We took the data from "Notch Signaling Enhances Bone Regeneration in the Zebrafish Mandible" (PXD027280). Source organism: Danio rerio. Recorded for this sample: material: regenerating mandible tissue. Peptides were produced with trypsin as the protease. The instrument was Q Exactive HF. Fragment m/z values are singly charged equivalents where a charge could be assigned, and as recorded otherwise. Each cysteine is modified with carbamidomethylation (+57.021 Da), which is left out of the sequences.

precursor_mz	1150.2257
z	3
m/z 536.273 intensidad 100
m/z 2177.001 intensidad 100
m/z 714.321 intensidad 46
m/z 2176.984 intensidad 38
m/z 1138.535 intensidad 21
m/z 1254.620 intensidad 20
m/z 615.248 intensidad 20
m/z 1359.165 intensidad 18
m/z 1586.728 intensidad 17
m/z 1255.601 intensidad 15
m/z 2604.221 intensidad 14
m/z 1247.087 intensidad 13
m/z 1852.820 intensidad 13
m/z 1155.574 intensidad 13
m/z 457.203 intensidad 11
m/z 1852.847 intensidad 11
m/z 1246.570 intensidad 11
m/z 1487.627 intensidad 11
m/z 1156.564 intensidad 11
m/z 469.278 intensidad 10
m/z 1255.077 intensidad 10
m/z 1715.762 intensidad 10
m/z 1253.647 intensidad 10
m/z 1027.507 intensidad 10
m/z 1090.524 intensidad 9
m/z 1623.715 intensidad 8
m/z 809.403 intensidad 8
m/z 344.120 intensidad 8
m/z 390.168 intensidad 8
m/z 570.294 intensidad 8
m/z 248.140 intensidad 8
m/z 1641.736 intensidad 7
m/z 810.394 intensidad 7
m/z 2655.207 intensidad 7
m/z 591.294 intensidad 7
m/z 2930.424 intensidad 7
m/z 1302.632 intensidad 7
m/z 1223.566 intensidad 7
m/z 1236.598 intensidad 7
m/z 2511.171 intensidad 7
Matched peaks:
536.273  y4
809.403  y7
1027.507  y9
1156.564  y10
1487.627  y13
1586.728  y14
1715.762  y15
1852.820  y16
2177.001  y19
1138.535  y20^2+
2604.221  y23
1302.632  y23^2+
1359.165  y24^2+
2930.424  y26
615.248  b6-NH3
714.321  b7-NH3
1155.574  b11-NH3
1253.647  b12-H2O
248.140  a2
390.168  internal PYE
Interpretation: QFGANNVLTNLVPNLHEVDTDEAFSSVPYEK at M+1
Probability correct: 40%
Next best: QFGAN[Deamidated]NVLTNLVPNLHEVDTDEAFSSVPYEK, probability 20%; Q[Deamidated]FGANNVLTNLVPNLHEVDTDEAFSSVPYEK, probability 15%; QFGANN[Deamidated]VLTNLVPNLHEVDTDEAFSSVPYEK, probability 15%
Protein match: Leukotriene A(4) hydrolase (lta4h, Q6NUX4)
Neutral mass: 3447.655 Da (M+1 peak)